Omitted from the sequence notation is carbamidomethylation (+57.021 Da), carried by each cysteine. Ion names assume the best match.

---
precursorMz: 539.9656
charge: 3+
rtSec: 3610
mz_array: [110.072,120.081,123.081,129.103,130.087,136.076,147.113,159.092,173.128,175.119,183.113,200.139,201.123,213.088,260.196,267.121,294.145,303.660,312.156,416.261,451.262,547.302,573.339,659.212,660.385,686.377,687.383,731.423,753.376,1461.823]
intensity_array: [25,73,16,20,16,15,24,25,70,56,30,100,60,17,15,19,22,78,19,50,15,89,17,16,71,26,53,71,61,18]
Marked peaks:
- y1 +R, 175.119
- y3 +IQ, 416.261
- y4 +M, 547.302
- y5 +L, 660.385
- y6 +A, 731.423
- b2 +TV, 201.123
- b2-18, 183.113
- b3-17, 312.156
- a2, 173.128
Call: TVQCIATIALMIQR
Probability correct: 90%
Alternatives: none found
Formula: C69H124N20O20S2 | Monoisotopic mass: 1616.8742 Da | Error: +0.5 ppm | Matched intensity: 44% | Protein: Lymphoid-specific helicase (HELLS, Q9NRZ9) | Taxon: Homo sapiens | Precursor neutral mass: 1616.875 Da | Order not fixed by the main ion series: T1-V2, Q3-I8, I12-Q13

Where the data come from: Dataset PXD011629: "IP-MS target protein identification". Sample details: material: SDS-PAGE gel band of immunoprecipitate; treatment: immunoprecipitation with monoclonal antibody; extract: antibody pull-down, in-gel digest. Cleaved with trypsin. Note that fragmentation was by HCD.